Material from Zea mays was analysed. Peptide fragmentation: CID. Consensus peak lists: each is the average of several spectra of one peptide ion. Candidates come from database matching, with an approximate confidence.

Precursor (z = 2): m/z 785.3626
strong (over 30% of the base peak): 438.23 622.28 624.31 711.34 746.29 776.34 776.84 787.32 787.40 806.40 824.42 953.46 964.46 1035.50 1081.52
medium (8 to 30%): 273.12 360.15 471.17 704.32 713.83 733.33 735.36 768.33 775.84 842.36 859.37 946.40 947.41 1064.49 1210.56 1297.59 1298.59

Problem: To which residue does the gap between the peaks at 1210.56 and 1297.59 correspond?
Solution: The spacing of 87.03 matches serine (S), whose residue mass is 87.03.

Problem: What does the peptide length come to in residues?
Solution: 13 residues.

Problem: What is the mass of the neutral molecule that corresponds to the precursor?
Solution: Result 1568.711 Da; calc: (m/z − 1.00728) × 2.

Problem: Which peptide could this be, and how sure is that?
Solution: SGQSEQELSWYQK - 0.99

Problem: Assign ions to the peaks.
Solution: 273.12: b3, 360.15: b4, 438.23: y3, 471.17: b5-H2O, 624.31: y4, 704.32: y11-H2O(2+), 711.34: y5, 733.33: y12-NH3(2+), 746.29: b7, 776.34: precursor-H2O(2+), 776.84: precursor-NH3(2+), 824.42: y6, 859.37: b8, 946.40: b9, 953.46: y7, 1064.49: y8-NH3, 1081.52: y8, 1210.56: y9, 1297.59: y10, 1298.59: y10 isotope

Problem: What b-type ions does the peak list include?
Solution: b3, b4, b7, b8 and b9.

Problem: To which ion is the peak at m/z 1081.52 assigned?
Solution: m/z: 1081.52 | Ion: y8 | Description: the last 8 residues (QELSWYQK), charge 1+

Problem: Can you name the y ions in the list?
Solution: y3, y4, y5, y6, y7, y8, y9 and y10.